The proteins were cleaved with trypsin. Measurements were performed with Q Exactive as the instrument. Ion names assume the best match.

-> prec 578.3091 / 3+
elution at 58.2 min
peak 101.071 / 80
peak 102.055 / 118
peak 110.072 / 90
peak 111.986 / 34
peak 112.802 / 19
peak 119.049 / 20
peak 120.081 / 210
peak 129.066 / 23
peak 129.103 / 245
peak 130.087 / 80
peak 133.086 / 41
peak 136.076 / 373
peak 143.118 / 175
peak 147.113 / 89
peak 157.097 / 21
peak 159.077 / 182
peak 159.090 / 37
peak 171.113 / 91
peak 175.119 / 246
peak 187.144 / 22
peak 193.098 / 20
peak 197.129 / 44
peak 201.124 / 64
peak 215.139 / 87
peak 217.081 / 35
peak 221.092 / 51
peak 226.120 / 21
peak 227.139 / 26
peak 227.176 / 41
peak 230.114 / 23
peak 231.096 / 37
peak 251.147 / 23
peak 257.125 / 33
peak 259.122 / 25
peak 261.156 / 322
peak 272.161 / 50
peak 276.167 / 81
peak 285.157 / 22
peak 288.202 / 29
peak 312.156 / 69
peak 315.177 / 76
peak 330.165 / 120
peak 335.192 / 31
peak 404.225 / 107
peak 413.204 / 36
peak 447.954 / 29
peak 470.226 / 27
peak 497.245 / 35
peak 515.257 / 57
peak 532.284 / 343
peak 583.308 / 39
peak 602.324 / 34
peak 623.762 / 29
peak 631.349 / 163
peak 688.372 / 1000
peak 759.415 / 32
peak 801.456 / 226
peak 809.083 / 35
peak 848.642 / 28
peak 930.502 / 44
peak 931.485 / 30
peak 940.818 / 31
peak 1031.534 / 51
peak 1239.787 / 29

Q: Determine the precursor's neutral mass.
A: Evaluating 3 × (m/z − 1.00728) gives 1731.905 Da.

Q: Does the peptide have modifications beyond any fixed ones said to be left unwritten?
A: No.

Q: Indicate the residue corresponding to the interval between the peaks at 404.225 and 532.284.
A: The spacing of 128.059 matches glutamine (Q), whose residue mass is 128.059.

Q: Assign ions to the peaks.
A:
y6+: 688.37
y4+: 532.28
y1+: 175.12
internal GV-CO: 129.10
y7+: 801.46
b2+: 159.08
internal LG-CO: 143.12
y5+: 631.35
internal LTD: 330.17
E immonium: 102.06
y3+: 404.23
internal LG: 171.11
internal LT: 215.14
y2+: 276.17
Q immonium: 101.07
internal LTD-H2O: 312.16
y4-NH3+: 515.26
b3+: 272.16
y8+: 930.50
internal LT-H2O: 197.13
b6-H2O+: 583.31
internal TE: 231.10
internal TD: 217.08
internal QQ: 257.13
b5-H2O+: 470.23
internal QT: 230.11
internal GVQ: 285.16
internal LT-CO: 187.14
internal GV: 157.10

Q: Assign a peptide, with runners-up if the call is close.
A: SALTDLTTELGVQQTR
Certainty: 99%